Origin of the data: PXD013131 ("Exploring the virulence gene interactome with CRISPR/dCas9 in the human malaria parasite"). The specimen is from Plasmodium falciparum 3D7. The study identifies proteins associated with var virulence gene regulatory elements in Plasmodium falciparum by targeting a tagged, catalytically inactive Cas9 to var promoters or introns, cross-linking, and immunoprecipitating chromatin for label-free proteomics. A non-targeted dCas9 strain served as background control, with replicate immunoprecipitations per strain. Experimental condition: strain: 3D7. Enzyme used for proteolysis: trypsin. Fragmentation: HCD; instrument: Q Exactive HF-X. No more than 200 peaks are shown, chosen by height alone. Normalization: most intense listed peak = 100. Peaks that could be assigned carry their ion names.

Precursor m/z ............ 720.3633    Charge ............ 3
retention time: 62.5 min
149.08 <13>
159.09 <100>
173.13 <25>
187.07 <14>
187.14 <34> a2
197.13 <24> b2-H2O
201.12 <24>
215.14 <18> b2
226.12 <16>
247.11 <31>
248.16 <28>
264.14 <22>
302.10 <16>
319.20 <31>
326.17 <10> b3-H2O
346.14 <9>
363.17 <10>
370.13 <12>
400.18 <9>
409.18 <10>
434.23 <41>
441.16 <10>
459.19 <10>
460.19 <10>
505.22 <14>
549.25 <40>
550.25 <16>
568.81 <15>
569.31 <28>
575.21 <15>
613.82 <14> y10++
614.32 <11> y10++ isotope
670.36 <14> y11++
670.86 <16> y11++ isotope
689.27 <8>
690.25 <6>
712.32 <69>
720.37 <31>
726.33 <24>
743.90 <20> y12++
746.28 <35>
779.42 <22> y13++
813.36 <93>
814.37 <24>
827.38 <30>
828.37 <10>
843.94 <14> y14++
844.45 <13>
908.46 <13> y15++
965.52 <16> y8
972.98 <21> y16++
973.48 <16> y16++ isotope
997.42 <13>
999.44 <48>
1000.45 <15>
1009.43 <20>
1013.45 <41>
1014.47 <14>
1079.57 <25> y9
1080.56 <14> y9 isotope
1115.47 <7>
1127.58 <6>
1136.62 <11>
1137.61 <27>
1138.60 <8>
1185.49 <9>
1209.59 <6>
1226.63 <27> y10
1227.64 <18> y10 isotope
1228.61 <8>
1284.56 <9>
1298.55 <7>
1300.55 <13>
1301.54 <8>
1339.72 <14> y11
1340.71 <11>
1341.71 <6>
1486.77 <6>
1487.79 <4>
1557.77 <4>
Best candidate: LTEEEAFLFNSNYRGQIK
Certainty: 99%
PTMs: none; Chemical formula: C97H147N25O31; Precursor mass error: -0.7 ppm; Share of listed intensity explained: 23%; Bonds covered: 9 of 17; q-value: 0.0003; Neutral mass: 2158.068 Da